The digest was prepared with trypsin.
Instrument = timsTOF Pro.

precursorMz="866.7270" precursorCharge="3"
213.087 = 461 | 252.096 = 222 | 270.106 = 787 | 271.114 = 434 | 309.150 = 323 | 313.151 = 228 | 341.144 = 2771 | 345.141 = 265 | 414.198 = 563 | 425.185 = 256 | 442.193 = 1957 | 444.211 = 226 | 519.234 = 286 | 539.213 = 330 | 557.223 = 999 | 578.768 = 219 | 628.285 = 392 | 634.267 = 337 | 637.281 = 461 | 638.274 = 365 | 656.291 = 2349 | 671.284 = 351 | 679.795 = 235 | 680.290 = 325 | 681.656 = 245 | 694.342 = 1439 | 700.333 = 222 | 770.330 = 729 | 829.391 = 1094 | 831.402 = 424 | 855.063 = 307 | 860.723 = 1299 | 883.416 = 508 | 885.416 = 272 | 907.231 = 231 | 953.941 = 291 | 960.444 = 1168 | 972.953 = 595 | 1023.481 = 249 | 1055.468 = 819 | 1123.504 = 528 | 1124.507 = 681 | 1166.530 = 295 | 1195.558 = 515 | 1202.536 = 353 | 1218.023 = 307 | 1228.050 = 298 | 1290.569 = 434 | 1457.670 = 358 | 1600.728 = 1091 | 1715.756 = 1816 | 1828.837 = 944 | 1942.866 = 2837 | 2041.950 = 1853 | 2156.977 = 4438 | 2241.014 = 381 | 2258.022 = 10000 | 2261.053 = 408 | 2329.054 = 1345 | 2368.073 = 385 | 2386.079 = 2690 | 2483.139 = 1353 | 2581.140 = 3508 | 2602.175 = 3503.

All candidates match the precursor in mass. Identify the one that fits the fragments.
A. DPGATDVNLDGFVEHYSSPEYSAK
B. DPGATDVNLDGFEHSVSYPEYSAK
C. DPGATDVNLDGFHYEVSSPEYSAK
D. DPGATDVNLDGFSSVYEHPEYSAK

D

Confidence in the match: firm
Marked peaks: y6 = 694.342, y7 = 831.402, y8 = 960.444, y9 = 1123.504, y14 = 1600.728, y15 = 1715.756, y16 = 1828.837, y17 = 1942.866, y18 = 2041.950, y19 = 2156.977, y20 = 2258.022, y21 = 2329.054, y22 = 2386.079, y23 = 2483.139, b2 = 213.087, b3 = 270.106, b4 = 341.144, b5 = 442.193, b6 = 557.223, b7 = 656.291, b8 = 770.330, b9 = 883.416, b11 = 1055.468, b12 = 1202.536, y20-NH3 = 2241.014, y22-H2O = 2368.073, b3-H2O = 252.096, b6-H2O = 539.213, b7-H2O = 638.274, b15-H2O = 1457.670, b23-NH3++ = 1218.023, a4 = 313.151, a5 = 414.198, precursor-H2O+++ = 860.723, int(GATD) = 345.141, y9 isotope = 1124.507